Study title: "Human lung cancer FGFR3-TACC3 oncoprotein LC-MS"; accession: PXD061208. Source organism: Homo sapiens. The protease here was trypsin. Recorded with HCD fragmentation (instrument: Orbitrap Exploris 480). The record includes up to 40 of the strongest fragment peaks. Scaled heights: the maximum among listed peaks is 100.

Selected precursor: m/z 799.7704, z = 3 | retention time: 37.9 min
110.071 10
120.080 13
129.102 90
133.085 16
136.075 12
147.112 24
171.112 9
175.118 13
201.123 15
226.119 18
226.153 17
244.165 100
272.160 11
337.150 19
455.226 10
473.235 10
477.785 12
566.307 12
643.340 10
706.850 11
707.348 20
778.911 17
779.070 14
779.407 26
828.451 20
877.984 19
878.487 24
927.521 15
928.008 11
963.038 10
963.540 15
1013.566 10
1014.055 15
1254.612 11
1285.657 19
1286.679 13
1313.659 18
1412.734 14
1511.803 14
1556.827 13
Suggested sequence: ENKTAVVVGTITDDVRVQEVPK, 90%
Formula: C103H177N29O36 | Theoretical neutral mass: 2396.2911 Da | Mass error: -0.7 ppm | Intensity explained: 60% | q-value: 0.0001 | Taxon: Homo sapiens | Neutral mass: 2396.289 Da | Order taken from the database: E1-K3, G9-D14, V15-V20
Marked peaks: y1-H2O (129.102); y1 (147.112); y2-H2O (226.153); y2 (244.165); internal TAV (272.160); b4-H2O (455.226); b4 (473.235); y8 2+ (477.785); b6 (643.340); y14 2+ (778.911); y14 2+ isotope (779.407); y15 2+ (828.451); y16 2+ (877.984); y16 2+ isotope (878.487); y17 2+ (927.521); y18 2+ (963.038); y18 2+ isotope (963.540); y19 2+ (1013.566); y14 (1556.827)